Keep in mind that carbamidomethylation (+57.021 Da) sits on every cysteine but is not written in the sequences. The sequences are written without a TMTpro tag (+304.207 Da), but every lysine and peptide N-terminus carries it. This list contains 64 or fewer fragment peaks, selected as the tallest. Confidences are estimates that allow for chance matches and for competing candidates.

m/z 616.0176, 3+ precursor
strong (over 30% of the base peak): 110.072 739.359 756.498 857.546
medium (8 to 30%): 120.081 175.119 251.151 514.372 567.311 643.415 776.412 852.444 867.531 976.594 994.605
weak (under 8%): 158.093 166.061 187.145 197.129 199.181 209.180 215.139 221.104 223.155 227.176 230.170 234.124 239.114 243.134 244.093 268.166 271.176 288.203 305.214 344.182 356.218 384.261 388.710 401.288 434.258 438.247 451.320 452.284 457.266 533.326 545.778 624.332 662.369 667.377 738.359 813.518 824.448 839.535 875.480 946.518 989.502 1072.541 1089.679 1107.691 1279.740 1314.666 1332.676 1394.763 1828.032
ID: FDGDIHTLELLLR
Probability: 0.99
Also possible: none in contention
Elemental formula: C78[13C]7H137N19[15N]2O24
Theoretical neutral mass: 1845.0321 Da
Precursor error: -0.6 ppm
Cleavages seen: 12 of 12
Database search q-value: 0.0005
Source protein: Uncharacterized aarF domain-containing protein kinase 5 (ADCK5, Q3MIX3)
Location: 238-250
Protein's organism: Homo sapiens
Residues whose order the peaks leave open: none
Annotated peaks:
y1 175.119
y2 288.203
y3 401.288
y4 514.372
y5 643.415
y6 756.498
y7 857.546
y8 994.605
y9 1107.691
y11 1279.740
y12 1394.763
b1 452.284
b2 567.311
b3 624.332
b4 739.359
b5 852.444
b6 989.502
b7++ 545.778
b9 1332.676
y1-NH3 158.093
y2-NH3 271.176
y3-NH3 384.261
y7-H2O 839.535
y8-H2O 976.594
y9-H2O 1089.679
b7-H2O 1072.541
b9-H2O 1314.666
a5 824.448
internal-TL-CO 187.145
internal-TL-H2O 197.129
internal-LL-CO 199.181
internal-TL 215.139
internal-HT-H2O 221.104
internal-IH-CO 223.155
internal-LL 227.176
internal-HT 239.114
internal-LE 243.134
internal-IH 251.151
internal-TLE 344.182
internal-LEL 356.218
internal-TLEL 457.266
imm H 110.072
imm F 120.081
tag ion 305.214

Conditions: The sample was obtained from Homo sapiens. The digest was prepared with trypsin. Instrument = Q Exactive HF-X. Fragment peaks have been charge-reduced to 1+ wherever their charge could be determined.